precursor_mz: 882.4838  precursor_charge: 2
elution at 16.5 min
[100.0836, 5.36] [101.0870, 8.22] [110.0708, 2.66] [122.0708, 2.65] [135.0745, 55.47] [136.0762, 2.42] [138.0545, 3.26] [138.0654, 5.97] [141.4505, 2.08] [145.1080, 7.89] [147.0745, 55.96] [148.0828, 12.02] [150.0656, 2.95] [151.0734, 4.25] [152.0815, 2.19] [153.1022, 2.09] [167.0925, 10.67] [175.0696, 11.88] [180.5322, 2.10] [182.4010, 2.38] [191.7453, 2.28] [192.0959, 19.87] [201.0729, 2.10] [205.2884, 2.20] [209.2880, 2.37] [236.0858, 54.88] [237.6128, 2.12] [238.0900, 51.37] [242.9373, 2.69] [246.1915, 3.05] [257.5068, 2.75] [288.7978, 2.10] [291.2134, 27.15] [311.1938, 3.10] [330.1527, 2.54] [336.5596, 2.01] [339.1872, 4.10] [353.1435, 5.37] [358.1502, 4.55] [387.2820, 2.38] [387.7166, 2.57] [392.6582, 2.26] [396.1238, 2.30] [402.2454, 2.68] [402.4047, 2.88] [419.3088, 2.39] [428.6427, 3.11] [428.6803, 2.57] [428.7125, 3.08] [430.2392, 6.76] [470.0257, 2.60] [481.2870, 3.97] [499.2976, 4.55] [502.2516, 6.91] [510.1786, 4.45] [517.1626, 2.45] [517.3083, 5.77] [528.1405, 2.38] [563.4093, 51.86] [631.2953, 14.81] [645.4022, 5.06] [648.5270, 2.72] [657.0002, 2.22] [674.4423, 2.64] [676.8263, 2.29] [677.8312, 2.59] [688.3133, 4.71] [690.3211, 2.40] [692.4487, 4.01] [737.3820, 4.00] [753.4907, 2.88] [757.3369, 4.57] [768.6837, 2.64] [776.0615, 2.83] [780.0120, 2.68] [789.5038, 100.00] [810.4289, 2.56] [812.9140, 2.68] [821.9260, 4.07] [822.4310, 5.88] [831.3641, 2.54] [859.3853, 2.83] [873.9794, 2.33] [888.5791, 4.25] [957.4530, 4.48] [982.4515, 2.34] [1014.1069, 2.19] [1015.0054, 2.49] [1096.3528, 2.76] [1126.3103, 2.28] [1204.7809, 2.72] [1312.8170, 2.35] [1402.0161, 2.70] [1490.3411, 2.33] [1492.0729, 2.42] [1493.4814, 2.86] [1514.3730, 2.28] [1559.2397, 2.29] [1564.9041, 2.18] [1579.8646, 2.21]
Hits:
1. [iTRAQ4plex]-H[Carbamidomethyl]YEGSTVPEK[iTRAQ4plex]K[iTRAQ4plex] - 0.90
Modified residues: an iTRAQ 4-plex tag on the N-terminus, carbamidomethylation on H1, an iTRAQ 4-plex tag on K10 and an iTRAQ 4-plex tag on K11
Theoretical neutral mass: 1762.9579 Da
Intensity explained: 35%
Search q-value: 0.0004
Protein match: Haptoglobin (HP, P00738)
Taxon: Homo sapiens
Precursor neutral mass: 1762.953 Da
Order not fixed by the main ion series: S5-T6
Annotation: 110.0708 is H immonium, 136.0762 is Y immonium, 145.1080 is tag ion, 291.2134 is y1, 311.1938 is a1, 339.1872 is b1, 481.2870 is int PEK[iTRAQ4plex]-18, 499.2976 is int PEK[iTRAQ4plex], 502.2516 is b2, 563.4093 is y2, 631.2953 is b3, 674.4423 is y3-18, 688.3133 is b4, 692.4487 is y3, 737.3820 is b10(2+), 757.3369 is b5-18, 789.5038 is y4, 873.9794 is prec-17(2+), 888.5791 is y5, 957.4530 is b7-18

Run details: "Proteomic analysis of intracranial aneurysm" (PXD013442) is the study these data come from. Sample source (organism): Homo sapiens. Experimental condition: material: brain vessel tissue; groups in itraq mix: control and three intracranial aneurysm subgroups (pooled). Peptides were produced with trypsin as the protease. Which instrument and fragmentation? LTQ Orbitrap and HCD.